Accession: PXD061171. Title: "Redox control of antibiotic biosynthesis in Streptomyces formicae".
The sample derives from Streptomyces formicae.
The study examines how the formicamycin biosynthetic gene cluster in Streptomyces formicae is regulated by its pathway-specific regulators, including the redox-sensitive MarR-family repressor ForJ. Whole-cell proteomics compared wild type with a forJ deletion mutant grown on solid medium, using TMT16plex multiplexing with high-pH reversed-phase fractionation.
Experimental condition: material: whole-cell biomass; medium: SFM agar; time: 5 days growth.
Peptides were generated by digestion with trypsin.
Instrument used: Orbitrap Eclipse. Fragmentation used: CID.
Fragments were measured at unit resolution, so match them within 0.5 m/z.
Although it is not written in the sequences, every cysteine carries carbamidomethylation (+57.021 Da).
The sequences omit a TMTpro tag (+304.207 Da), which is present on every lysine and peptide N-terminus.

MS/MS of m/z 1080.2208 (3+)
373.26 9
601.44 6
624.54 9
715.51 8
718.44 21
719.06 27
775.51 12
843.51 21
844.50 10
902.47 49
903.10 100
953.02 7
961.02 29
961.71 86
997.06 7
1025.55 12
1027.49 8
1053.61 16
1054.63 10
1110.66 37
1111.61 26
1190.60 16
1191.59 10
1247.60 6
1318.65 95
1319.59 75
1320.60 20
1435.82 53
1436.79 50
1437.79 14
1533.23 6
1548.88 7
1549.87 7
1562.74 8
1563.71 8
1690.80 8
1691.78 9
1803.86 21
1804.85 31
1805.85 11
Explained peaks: y6 at 601.44, y7 at 715.51, y9 at 843.51, y11 at 1053.61, y12 at 1110.66, y15 at 1435.82, y15++ at 718.44, y16 at 1548.88, y19++ at 961.02, y21++ at 1025.55, b6 at 1027.49, b7 at 1190.60, b8 at 1247.60, b9 at 1318.65, b11 at 1562.74, b12 at 1690.80, b13 at 1803.86, b13++ at 902.47, b27++ at 1533.23, b3 or b8++ at 624.54, y9 isotope at 844.50, y11 isotope at 1054.63, y12 isotope at 1111.61, b7 isotope at 1191.59, b9 isotope at 1319.59, y15 isotope at 1436.79, y16 isotope at 1549.87, b11 isotope at 1563.71, b12 isotope at 1691.78
Peptide call: GYVCENYGAPFQLPDLGPIGANGLANAR
How sure: probable, 90%
Mods: only the fixed ones | Formula: C138[13C]7H221N37[15N]2O43S | Intensity explained: 66% | Bonds covered: 13 of 27 | Residues the ladder does not order: G1-N6, P10-F11, P14-L16, P18-I19, G20-A21, G23-A27